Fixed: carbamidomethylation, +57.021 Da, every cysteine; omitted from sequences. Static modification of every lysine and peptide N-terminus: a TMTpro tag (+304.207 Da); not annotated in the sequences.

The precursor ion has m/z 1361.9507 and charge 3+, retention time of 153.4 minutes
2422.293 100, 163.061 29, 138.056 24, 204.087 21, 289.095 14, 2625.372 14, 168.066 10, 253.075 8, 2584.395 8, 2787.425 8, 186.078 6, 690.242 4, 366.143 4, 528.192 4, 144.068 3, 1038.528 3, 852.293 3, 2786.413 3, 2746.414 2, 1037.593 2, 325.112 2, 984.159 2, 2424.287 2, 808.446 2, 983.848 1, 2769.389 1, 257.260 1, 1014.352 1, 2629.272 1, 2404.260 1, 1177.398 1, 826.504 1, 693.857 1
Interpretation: none found
Observed mass: 4082.830 Da

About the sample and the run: The sample was taken from Cricetulus griseus. The protease here was trypsin. Measurements were performed with timsTOF Pro as the instrument.